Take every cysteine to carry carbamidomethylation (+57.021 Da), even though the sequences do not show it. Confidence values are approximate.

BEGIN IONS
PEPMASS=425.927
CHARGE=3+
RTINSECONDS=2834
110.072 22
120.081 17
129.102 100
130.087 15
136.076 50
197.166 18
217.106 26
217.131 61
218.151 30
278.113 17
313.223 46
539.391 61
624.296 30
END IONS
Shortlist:
1. KAIIILNYEAK: highly likely, 90%
PTMs: none
Molecular formula: C60H102N14O16
Calculated monoisotopic mass: 1274.7598 Da
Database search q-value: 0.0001
Source protein: DUF4230 domain-containing protein (IGS65_009365, A0AAX1K285)
Position in protein: 88-98
Protein's organism: Streptococcus mutans
Precursor neutral mass: 1274.759 Da
Annotation:
| m/z | ion |
|---|---|
| 129.10 | y1-H2O |
| 130.09 | y1-NH3 |
| 136.08 | immonium Y |
| 218.15 | y2 |
| 278.11 | int. NY |
| 313.22 | b3 |
| 539.39 | b5 |
| 624.30 | y5 |

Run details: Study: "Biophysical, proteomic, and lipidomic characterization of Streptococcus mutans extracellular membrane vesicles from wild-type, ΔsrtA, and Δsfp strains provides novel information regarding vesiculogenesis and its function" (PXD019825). Taxon: Streptococcus mutans serotype C. The sample: material: cytoplasmic membrane; medium: Terleckyj defined medium; genotype: srtA deletion. Peptides were generated by digestion with trypsin. Instrument for these spectra: Q Exactive HF.